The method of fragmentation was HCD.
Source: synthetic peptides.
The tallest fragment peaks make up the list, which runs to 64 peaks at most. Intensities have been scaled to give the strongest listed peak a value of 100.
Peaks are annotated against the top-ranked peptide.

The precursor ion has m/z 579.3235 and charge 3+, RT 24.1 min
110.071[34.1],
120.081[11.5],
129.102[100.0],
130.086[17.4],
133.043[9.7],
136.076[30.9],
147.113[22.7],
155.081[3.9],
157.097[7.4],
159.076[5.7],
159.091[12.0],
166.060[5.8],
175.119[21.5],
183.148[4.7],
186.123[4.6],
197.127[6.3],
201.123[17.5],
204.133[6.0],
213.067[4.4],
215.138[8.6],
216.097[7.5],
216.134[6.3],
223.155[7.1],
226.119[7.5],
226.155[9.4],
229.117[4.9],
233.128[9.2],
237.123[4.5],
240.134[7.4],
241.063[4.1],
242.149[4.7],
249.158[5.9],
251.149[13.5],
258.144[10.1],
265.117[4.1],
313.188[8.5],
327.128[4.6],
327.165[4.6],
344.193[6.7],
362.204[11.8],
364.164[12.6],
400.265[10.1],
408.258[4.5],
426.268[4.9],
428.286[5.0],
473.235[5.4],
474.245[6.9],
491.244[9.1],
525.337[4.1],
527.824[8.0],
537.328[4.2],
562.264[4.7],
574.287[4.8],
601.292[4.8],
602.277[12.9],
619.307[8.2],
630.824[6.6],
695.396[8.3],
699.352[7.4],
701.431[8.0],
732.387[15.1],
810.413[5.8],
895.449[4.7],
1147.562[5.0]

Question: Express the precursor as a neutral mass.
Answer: 1734.949 Da, calculated as (m/z − 1.00728) × 3.

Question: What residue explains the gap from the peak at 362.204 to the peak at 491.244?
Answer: Subtraction gives 129.040, which matches the residue mass of glutamate (E) (129.043).

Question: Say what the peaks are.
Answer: y1 = 147.11; y3 = 362.20; y4 = 491.24; y5 = 619.31; y6 = 732.39; y7 = 895.45; b2 = 226.16; b3 = 313.19; b3++ = 157.10; y1-H2O = 129.10; y1-NH3 = 130.09; y2-NH3 = 258.14; y3-H2O = 344.19; y4-H2O = 473.24; y4-H2O++ = 237.12; y5-H2O = 601.29; y5-NH3 = 602.28; internal PSKI = 426.27; internal SKIV = 428.29; internal PSKIV = 525.34; imm(Y) = 136.08

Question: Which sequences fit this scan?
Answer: KPSKIVSTYLQESQK
Probability: 0.99
Other possibilities: none close